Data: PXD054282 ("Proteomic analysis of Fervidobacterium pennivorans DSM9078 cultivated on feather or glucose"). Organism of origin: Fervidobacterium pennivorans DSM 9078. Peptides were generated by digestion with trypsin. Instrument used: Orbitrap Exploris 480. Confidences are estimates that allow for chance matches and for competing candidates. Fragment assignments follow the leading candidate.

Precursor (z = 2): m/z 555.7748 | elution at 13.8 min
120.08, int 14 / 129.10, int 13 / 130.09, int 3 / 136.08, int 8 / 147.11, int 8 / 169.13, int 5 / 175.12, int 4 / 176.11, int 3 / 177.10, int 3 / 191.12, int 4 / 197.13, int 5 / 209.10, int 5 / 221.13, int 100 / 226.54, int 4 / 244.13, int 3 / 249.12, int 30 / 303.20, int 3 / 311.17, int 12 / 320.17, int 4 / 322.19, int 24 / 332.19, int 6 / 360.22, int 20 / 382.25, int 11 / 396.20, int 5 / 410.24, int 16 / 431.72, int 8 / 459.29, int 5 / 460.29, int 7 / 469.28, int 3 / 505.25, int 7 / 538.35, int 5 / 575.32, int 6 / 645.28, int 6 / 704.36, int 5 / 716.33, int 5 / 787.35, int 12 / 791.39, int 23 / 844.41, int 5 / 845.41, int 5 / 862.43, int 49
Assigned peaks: 147.11 [y1 +K], 332.19 [y3 +NA], 460.29 [y4 +K], 575.32 [y5 +D], 704.36 [y6 +E], 791.39 [y7 +S], 396.20 [y7 2+], 862.43 [y8 +A], 431.72 [y8 2+], 505.25 [y9 2+ +F], 249.12 [b2 +TF], 129.10 [y1-H2O], 130.09 [y1-NH3], 844.41 [y8-H2O], 845.41 [y8-NH3], 221.13 [a2], 244.13 [internal DK], 120.08 [immonium F]
Match: TFASEDKNAK (99%)
PTMs: none; Calculated mass: 1109.5353 Da; Cleavages seen: 8 of 9; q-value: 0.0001; Source protein: Polymerase/histidinol phosphatase N-terminal domain-containing protein (Ferpe_0423, H9UAM0); Location: 248-257; Protein's organism: Fervidobacterium pennivorans; Measured neutral mass: 1109.535 Da; Stretches of unproven order: N8-A9